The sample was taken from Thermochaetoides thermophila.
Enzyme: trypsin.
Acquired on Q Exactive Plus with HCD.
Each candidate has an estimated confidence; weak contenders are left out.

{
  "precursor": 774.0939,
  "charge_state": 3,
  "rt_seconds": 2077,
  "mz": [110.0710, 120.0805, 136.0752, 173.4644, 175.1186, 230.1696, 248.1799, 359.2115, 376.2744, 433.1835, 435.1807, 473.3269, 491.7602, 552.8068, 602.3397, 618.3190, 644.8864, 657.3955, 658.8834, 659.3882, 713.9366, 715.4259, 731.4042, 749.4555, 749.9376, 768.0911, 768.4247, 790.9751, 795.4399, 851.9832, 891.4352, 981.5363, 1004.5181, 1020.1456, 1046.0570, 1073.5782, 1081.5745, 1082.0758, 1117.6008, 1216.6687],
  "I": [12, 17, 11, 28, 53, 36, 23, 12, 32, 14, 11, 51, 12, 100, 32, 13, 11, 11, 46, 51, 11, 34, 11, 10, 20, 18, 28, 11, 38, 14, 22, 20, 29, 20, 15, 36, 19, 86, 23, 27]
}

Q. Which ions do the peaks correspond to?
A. y1 +R (175.1186), y5 (618.3190), y6 +I (731.4042), y7 +C[Carbamidomethyl] (891.4352), y8 +L (1004.5181), y9 +L (1117.6008), y10 +V (1216.6687), y14²⁺ (981.5363), b1 +[TMT6plex]-E (359.2115), b5²⁺ (552.8068), b6²⁺ +V (602.3397), b7²⁺ +L (658.8834), b8²⁺ +L (715.4259), b9²⁺ +C[Carbamidomethyl] (795.4399), b10²⁺ +I (851.9832), b14²⁺ (1073.5782), p-H2O³⁺ (768.0911), p-NH3³⁺ (768.4247), tag ion (230.1696), b7²⁺ 13C (659.3882)

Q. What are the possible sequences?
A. [TMT6plex]-ESWK[TMT6plex]DVLLC[Carbamidomethyl]ISQLDR
Reliability: confident

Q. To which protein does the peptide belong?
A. SEC7 domain-containing protein (CTHT_0032010, G0S4X5, Chaetomium thermophilum), residues 987 to 1001.

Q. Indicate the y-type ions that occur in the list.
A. y1, y5, y6, y7, y8, y9, y10 and y14.